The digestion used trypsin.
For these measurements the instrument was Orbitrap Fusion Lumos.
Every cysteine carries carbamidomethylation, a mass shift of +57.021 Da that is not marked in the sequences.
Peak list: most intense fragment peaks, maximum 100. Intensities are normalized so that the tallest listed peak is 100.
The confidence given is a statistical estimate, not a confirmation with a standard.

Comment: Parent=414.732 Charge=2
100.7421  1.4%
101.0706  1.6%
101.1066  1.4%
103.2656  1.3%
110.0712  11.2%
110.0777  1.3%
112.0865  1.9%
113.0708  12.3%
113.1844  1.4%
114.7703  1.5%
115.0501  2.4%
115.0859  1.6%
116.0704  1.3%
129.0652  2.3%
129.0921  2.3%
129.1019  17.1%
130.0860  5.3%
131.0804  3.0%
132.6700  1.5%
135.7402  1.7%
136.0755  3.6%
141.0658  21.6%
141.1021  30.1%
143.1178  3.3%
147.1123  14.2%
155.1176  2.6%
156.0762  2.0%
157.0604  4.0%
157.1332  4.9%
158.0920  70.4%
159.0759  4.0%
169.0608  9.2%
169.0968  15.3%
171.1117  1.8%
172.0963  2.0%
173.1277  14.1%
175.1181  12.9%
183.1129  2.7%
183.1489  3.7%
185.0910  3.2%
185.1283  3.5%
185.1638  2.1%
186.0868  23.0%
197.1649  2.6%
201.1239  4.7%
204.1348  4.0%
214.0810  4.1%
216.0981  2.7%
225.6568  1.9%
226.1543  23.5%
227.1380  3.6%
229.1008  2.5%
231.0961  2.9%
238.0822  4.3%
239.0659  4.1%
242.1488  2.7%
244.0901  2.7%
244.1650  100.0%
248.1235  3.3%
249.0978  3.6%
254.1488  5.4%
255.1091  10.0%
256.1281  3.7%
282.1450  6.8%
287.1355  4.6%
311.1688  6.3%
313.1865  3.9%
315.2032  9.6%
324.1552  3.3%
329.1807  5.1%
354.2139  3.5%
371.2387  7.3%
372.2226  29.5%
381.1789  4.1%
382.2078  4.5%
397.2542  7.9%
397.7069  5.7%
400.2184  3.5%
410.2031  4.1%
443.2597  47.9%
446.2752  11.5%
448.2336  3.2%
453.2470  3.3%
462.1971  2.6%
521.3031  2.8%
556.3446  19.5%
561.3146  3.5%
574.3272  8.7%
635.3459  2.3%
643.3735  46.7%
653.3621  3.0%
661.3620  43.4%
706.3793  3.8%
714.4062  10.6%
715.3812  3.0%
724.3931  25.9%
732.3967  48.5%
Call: NASLAGAPK
Est. probability: 99%
PTMs: none
Residues the ladder does not order: none
Fragment matches:
* 147.1123 = y1 +K
* 244.1650 = y2 +P
* 315.2032 = y3 +A
* 372.2226 = y4 +G
* 443.2597 = y5 +A
* 556.3446 = y6 +L
* 643.3735 = y7 +S
* 714.4062 = y8 +A
* 186.0868 = b2 +NA
* 129.1019 = y1-H2O
* 130.0860 = y1-NH3
* 226.1543 = y2-H2O
* 227.1380 = y2-NH3
* 354.2139 = y4-H2O
* 313.1865 = y7-H2O^2+
* 169.0608 = b2-NH3
* 255.1091 = b3-H2O
* 158.0920 = a2
* 101.0706 = AG-CO internal
* 129.0652 = AG internal
* 131.0804 = AS-CO internal
* 141.0658 = AS-H2O internal
* 141.1021 = AP-CO internal
* 157.1332 = LA-CO internal
* 159.0759 = AS internal
* 169.0968 = AP internal
* 173.1277 = SL-CO internal
* 183.1129 = SL-H2O internal
* 185.1283 = LA internal
* 201.1239 = SL internal
* 242.1488 = LAG internal
* 329.1807 = SLAG internal
* 101.1066 = Imm-K